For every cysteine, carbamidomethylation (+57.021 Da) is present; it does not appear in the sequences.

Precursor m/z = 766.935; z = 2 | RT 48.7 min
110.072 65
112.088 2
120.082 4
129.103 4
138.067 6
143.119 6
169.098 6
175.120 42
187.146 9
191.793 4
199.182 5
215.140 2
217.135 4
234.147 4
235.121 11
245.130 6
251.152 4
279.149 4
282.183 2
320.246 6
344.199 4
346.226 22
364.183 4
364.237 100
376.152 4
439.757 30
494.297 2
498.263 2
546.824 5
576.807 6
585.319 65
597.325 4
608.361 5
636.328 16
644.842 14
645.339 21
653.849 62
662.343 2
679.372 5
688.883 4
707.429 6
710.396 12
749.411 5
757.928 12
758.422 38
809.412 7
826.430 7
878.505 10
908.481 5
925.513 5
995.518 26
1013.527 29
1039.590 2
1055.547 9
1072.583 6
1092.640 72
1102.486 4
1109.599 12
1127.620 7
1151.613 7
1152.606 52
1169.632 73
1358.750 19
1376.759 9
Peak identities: y1 +R (175.120); y5 (679.372); y6 +F (826.430); y7 +V (925.513); y8 +F (1072.583); y9 +P (1169.632); y9++ (585.319); y10++ +H (653.849); y11++ +L (710.396); b3 +LLH (364.237); b5 +PF (608.361); b6 +V (707.429); b9 +FGQ (1039.590); b11 +YR (1358.750); y5-NH3 (662.343); y6-NH3 (809.412); y7-NH3 (908.481); y8-NH3 (1055.547); y9-NH3 (1152.606); y9-NH3++ (576.807); y10-NH3++ (645.339); b3-H2O (346.226); a2 (199.182); precursor-H2O++ (757.928); precursor-NH3++ (758.422); internal PF-CO (217.135); internal HP (235.121); internal PF (245.130); internal LH (251.152); internal PFV (344.199); imm H (110.072); imm R-NH3 (112.088); imm F (120.082)
Candidate sequences:
#1 LLHPFVFGQYRR, probability 99%
Modifications: none; Cleavages seen: 9 of 11; Precursor neutral mass: 1531.855 Da; Order not fixed by the main ion series: G8-Q9, Y10-R11

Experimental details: organism=Homo sapiens. Proteins were subjected to digestion with trypsin. Tandem mass spectra were obtained by HCD.